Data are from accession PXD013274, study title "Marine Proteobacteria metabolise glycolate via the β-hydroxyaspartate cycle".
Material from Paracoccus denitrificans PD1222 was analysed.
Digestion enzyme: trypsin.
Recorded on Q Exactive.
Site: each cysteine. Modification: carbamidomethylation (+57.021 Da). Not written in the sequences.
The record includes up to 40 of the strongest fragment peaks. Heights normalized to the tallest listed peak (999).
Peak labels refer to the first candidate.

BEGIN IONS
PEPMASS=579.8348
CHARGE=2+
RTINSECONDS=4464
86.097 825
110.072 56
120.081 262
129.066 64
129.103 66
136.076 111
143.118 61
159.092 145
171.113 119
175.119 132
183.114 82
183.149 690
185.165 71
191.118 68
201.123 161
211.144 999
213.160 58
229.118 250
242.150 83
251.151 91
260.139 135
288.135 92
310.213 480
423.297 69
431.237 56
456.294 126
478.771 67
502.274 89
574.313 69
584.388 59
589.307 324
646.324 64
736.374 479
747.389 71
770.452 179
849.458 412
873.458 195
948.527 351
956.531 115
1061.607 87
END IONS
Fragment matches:
- y1, 175.119
- y5, 431.237
- y6, 502.274
- y7, 589.307
- y8, 736.374
- y9, 849.458
- y10, 948.527
- y11, 1061.607
- b2, 211.144
- b3, 310.213
- b4, 423.297
- a2, 183.149
- int(AG), 129.066
- int(LV-28), 185.165
- int(LV), 213.160
- immonium L/I, 86.097
- immonium F, 120.081
Shortlist:
1. PLVLFSAAGGAR - 0.99
Mods: none
Formula: C53H87N15O14
Monoisotopic mass: 1157.6557 Da
Mass error: -0.6 ppm
Intensity explained: 69%
Bond coverage: 8 of 11
Protein: Acetyl-coenzyme A carboxylase carboxyl transferase subunit beta (accD, A1B3I5)
Position in protein: 157-168
Taxon: Paracoccus denitrificans
Precursor neutral mass: 1157.655 Da
Order not fixed by the main ion series: A8-A11